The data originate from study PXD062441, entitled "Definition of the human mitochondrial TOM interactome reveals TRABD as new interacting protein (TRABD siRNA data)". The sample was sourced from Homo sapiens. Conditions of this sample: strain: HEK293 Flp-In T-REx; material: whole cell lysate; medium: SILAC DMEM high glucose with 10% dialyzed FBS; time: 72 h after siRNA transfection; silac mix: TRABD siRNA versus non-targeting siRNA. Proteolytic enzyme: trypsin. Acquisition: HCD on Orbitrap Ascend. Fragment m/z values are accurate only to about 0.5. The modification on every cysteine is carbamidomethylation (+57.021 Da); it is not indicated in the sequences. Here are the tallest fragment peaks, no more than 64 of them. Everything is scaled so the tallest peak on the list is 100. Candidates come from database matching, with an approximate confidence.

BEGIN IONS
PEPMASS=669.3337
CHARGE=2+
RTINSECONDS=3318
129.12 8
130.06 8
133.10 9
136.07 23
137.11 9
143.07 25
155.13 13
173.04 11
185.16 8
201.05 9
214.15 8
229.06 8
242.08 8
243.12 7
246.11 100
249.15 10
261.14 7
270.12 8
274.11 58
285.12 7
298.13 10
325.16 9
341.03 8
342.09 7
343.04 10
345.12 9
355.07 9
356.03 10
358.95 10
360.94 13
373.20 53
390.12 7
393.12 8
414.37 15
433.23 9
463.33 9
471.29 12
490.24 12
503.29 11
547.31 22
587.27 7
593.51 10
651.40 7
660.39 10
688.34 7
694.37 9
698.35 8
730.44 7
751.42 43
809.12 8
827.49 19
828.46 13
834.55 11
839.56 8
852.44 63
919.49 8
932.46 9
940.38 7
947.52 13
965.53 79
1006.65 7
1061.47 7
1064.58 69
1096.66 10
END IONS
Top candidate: CLVLTGFGGYDK[Label:13C(6)15N(2)] - firm
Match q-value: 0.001
Taxon: Homo sapiens
Measured neutral mass: 1336.653 Da
Stretches of unproven order: C1-L2
What each peak is: 155.13 (y1) | 270.12 (y2) | 433.23 (y3) | 490.24 (y4) | 547.31 (y5) | 694.37 (y6) | 751.42 (y7) | 852.44 (y8) | 965.53 (y9) | 1064.58 (y10) | 274.11 (b2) | 373.20 (b3) | 587.27 (b5) | 947.52 (y9-H2O) | 133.10 (a1) | 246.11 (a2) | 345.12 (a3) | 660.39 (prec-H2O 2+) | 136.07 (imm(Y))